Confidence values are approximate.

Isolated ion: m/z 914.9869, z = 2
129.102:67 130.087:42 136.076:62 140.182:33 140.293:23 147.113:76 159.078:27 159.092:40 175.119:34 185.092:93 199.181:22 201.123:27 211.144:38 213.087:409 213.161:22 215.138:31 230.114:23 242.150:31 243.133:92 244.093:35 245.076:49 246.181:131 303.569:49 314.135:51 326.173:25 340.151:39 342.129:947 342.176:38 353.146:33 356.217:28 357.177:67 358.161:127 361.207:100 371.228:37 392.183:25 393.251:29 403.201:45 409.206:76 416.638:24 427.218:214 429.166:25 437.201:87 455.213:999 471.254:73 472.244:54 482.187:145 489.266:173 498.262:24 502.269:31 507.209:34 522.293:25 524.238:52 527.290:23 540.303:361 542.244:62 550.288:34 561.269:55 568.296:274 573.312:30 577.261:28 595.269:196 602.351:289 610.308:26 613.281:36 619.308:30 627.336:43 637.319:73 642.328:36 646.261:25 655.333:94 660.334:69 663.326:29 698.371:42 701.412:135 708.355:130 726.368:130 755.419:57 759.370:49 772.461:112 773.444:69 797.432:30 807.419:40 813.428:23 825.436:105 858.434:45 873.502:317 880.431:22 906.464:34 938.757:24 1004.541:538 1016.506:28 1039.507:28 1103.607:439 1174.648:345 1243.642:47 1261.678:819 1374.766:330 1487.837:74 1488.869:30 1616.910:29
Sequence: PDELLSAVMTAVLQDVK - near certain
Modified residues: none
Molecular formula: C80H137N19O27S
Theoretical neutral mass: 1827.9652 Da
Mass error: -3.3 ppm
Explained intensity: 81%
Bond coverage: 15 of 16
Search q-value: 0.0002
Observed mass: 1827.959 Da
Peptide ends: one end was not made by the enzyme
Stretches of unproven order: P1-D2
Marked peaks: 147.113 [y1 +K]; 246.181 [y2 +V]; 361.207 [y3 +D]; 489.266 [y4 +Q]; 602.351 [y5 +L]; 701.412 [y6 +V]; 772.461 [y7 +A]; 873.502 [y8 +T]; 1004.541 [y9 +M]; 1103.607 [y10 +V]; 1174.648 [y11 +A]; 1261.678 [y12 +S]; 1374.766 [y13 +L]; 1487.837 [y14 +L]; 213.087 [b2 +PD]; 342.129 [b3 +E]; 455.213 [b4 +L]; 568.296 [b5 +L]; 655.333 [b6 +S]; 726.368 [b7 +A]; 825.436 [b8 +V]; 129.102 [y1-H2O]; 130.087 [y1-NH3]; 471.254 [y4-H2O]; 472.244 [y4-NH3]; 437.201 [b4-H2O]; 550.288 [b5-H2O]; 637.319 [b6-H2O]; 708.355 [b7-H2O]; 807.419 [b8-H2O]; 1039.507 [b10-H2O]; 185.092 [a2]; 314.135 [a3]; 427.218 [a4]; 540.303 [a5]; 627.336 [a6]; 698.371 [a7]; 159.078 [int SA]; 201.123 [int LS]; 213.161 [int VL]; 215.138 [int EL-CO]; 242.150 [int LQ]; 243.133 [int EL]; 244.093 [int QD]; 245.076 [int DE]; 340.151 [int DEL-H2O]; 356.217 [int ELL]; 357.177 [int LQD]; 358.161 [int DEL]; 371.228 [int LSAV]; 403.201 [int AVMT]

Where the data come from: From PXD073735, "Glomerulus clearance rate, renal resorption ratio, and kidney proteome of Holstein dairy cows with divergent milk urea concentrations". The sample was prepared from Bos taurus. Experimental condition: strain: German Holstein; material: kidney cortex and medulla; medium: total mixed ration, 15% crude protein. The protein sample was treated with trypsin for digestion. Source instrument: Q Exactive HF.